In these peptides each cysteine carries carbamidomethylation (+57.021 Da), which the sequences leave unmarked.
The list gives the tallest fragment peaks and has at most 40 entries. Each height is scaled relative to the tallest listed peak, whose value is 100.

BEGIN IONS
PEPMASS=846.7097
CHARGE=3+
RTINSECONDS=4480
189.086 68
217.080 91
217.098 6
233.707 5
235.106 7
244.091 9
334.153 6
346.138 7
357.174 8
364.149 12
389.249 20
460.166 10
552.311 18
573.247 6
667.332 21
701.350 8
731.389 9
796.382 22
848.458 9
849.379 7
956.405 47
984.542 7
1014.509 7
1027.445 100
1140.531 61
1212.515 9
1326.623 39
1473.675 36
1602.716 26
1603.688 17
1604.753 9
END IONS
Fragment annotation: 189.086 -> a(2); 217.080 -> b(2); 217.098 -> internal-FS-18; 235.106 -> internal-FS; 244.091 -> internal-EN; 334.153 -> internal-FW; 346.138 -> b(3)-18; 357.174 -> internal-ENI; 364.149 -> b(3); 389.249 -> y(2); 460.166 -> internal-SEEN; 552.311 -> y(3); 667.332 -> y(4); 796.382 -> y(5); 956.405 -> y(6); 1027.445 -> y(7); 1140.531 -> y(8); 1473.675 -> y(10); 1602.716 -> y(11)
Best hit: SEFSEENIEFWLACEDYK[+114.0429]K [99%]
Modifications: a diglycine remnant of ubiquitin on K18 | Calculated mass: 2537.1057 Da | Intensity explained: 81% | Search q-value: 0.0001 | Protein match: Regulator of G-protein signaling 1 (Rgs1, Q9JL25) | Location: 105-123 | Organism: Mus musculus | Residues whose order the peaks leave open: S1-E2, S4-I8, F10-W11, K18-K19

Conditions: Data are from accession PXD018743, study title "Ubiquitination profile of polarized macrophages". The sample comes from Mus musculus. The study profiles protein ubiquitination in mouse macrophages polarized by different stimuli. Macrophages treated with PBS (control), LPS (pro-inflammatory) or IL-4 (alternative stimulation) were subjected to ubiquitin-remnant (K-ε-GG) peptide enrichment and label-free LC-MS/MS, one run per condition. Recorded for this sample: material: macrophages; treatment: interleukin-4; extract: K-ε-GG ubiquitin remnant peptide enrichment. enzyme=trypsin. Peptides were fragmented with HCD and the spectra were recorded on Q Exactive.